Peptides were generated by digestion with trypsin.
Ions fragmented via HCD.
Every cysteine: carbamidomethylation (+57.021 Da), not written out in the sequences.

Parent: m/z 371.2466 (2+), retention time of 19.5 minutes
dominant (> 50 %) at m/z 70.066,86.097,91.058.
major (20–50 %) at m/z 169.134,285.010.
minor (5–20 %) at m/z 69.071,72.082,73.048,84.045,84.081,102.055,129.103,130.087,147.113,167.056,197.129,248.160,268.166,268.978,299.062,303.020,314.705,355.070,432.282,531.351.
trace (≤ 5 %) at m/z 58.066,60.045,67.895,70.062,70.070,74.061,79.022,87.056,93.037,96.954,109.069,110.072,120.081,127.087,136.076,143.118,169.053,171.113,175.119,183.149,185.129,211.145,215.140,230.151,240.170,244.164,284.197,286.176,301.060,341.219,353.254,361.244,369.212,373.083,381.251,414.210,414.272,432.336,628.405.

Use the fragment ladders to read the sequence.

Precursor m/z 371.2466, charge 2+, neutral mass 740.479 Da.

Here is the y series, read from the C-terminus and starting from water plus a proton (19.018):
y1 147.113: +128.095 = K
y2 248.160: +101.047 = T
y3 361.244: +113.084 = L/I
y4 432.282: +71.038 = A
y5 531.351: +99.069 = V
y6 628.405: +97.054 = P
Gap from the last y ion to MH+: 113.08 = L/I

From a start of one proton (1.007), the b ions read from the N-terminal end:
b2 211.145: +210.138 = perhaps L/I + P (order unknown)
b4 381.251: +170.106 = perhaps A + V, or G + L/I (order unknown)
Remaining mass between the last b ion and MH+ - H2O: 342.22 = an unresolved gap

The peptide IPVALTK is the match, with a theoretical mass of 740.480 Da. Telling L from I takes more than these masses.

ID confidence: secure
Explained peaks: 147.11 -> y1, 248.16 -> y2, 361.24 -> y3, 432.28 -> y4, 531.35 -> y5, 628.41 -> y6, 314.71 -> y6++, 211.15 -> b2, 381.25 -> b4, 129.10 -> y1-H2O, 130.09 -> y1-NH3, 230.15 -> y2-H2O, 414.27 -> y4-H2O, 183.15 -> a2, 353.25 -> a4, 268.17 -> int. PVA, 284.20 -> int. VAL, 286.18 -> int. ALT, 70.07 -> immonium P, 72.08 -> immonium V, 74.06 -> immonium T, 84.08 -> immonium K-NH3, 86.10 -> immonium L/I